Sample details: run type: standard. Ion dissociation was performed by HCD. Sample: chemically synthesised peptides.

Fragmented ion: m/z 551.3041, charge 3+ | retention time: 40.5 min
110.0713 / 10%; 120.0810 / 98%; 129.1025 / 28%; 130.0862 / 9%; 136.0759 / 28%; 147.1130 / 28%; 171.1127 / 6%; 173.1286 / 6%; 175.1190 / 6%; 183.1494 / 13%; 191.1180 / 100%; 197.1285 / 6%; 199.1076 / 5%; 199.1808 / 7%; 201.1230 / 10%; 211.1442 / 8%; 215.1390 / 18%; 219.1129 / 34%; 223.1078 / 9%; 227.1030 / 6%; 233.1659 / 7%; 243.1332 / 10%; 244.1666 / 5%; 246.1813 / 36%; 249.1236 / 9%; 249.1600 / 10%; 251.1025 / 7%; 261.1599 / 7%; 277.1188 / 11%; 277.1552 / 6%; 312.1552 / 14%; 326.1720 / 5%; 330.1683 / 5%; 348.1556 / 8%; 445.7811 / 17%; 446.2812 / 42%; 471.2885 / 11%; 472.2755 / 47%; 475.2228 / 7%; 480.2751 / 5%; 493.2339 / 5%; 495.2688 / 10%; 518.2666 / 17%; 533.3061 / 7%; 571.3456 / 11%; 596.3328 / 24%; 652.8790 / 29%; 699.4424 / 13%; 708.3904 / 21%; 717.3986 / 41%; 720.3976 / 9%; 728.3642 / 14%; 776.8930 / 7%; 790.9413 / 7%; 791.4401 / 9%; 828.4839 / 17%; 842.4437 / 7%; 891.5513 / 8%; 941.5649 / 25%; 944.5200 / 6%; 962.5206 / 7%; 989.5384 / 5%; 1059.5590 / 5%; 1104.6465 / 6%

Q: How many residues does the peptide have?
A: 14 residues long.

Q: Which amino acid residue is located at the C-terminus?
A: K, lysine.

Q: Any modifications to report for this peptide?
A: No modifications to list.

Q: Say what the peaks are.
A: 147.1130 -> y1 +K, 246.1813 -> y2 +V, 472.2755 -> y4 +PE, 571.3456 -> y5 +V, 699.4424 -> y6 +K, 828.4839 -> y7 +E, 941.5649 -> y8 +L, 471.2885 -> y8²⁺, 1104.6465 -> y9 +Y, 596.3328 -> y10²⁺ +S, 652.8790 -> y11²⁺ +L, 717.3986 -> y12²⁺ +E, 790.9413 -> y13²⁺ +F, 219.1129 -> b2 +AF, 348.1556 -> b3 +E, 129.1025 -> y1-H2O, 130.0862 -> y1-NH3, 708.3904 -> y12-H2O²⁺, 191.1180 -> a2, 173.1286 -> internal-LS-CO, 197.1285 -> internal-VP, 199.1076 -> internal-PE-CO, 201.1230 -> internal-LS, 215.1390 -> internal-EL-CO, 223.1078 -> internal-SY-CO, 227.1030 -> internal-PE, 243.1332 -> internal-EL, 249.1236 -> internal-FE-CO, 249.1600 -> internal-YL-CO, 251.1025 -> internal-SY, 277.1188 -> internal-FE, 277.1552 -> internal-YL, 312.1552 -> internal-ELS-H2O, 326.1720 -> internal-VPE, 330.1683 -> internal-ELS, 120.0810 -> imm F, 136.0759 -> imm Y, 791.4401 -> y13²⁺ M+1

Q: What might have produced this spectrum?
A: AFELSYLEKVPEVK, probability 0.99

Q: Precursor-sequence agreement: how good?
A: The theoretical value, m/z 551.3029, yields a relative error of +2.2 ppm.

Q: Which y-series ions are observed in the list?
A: y1, y2, y4, y5, y6, y7, y8, y9, y10, y11, y12 and y13.